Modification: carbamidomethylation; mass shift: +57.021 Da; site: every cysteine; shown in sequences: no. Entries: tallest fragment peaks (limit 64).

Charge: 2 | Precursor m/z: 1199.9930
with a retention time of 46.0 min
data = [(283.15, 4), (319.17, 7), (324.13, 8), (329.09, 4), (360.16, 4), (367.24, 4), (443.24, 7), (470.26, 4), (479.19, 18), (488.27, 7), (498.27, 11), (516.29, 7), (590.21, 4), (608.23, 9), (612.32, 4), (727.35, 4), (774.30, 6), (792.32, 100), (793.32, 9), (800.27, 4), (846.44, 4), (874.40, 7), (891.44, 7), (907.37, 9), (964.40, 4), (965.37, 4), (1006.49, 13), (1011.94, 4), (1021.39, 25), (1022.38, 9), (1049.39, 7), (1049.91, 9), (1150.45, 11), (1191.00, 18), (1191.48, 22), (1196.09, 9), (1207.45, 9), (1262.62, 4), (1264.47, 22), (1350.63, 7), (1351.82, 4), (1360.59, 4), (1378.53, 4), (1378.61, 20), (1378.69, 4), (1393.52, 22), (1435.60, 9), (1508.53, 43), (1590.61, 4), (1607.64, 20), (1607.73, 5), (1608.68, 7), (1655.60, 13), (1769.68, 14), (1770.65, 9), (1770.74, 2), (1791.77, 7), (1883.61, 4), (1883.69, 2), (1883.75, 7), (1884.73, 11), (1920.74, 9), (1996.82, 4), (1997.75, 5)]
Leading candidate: AVMTLNNFDEGGEGGDPSECDGK, confident
Elemental formula: C96H147N27O41S2; Calculated monoisotopic mass: 2397.9689 Da; Precursor error: +1.1 ppm; Share of listed intensity explained: 69%; Bonds covered: 15 of 22; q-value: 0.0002; Order taken from the database: A1-T4, G15-D16, P17-S18, D21-K23
Ion assignments: 319.17 -> y3, 479.19 -> y4, 498.27 -> b5-H2O, 516.29 -> b5, 590.21 -> y5-H2O, 608.23 -> y5, 612.32 -> b6-H2O, 727.35 -> b7-NH3, 774.30 -> y7-H2O, 792.32 -> y7, 891.44 -> b8, 1006.49 -> b9, 1021.39 -> y10, 1150.45 -> y11, 1191.00 -> precursor-H2O++, 1191.48 -> precursor-NH3++, 1207.45 -> y12, 1264.47 -> y13, 1360.59 -> b13-H2O, 1378.61 -> b13, 1393.52 -> y14, 1435.60 -> b14, 1508.53 -> y15, 1590.61 -> b16-NH3, 1607.64 -> b16, 1655.60 -> y16, 1769.68 -> y17, 1791.77 -> b18, 1883.69 -> y18, 1996.82 -> y19

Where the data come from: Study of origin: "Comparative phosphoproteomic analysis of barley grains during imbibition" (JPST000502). Experimental condition: organism: Hordeum vulgare; strain: Golden Promise; material: embryo; extract: phosphopeptide enrichment (HAMMOC, titania). Enzymatic digestion was performed using trypsin. Run on TripleTOF 5600.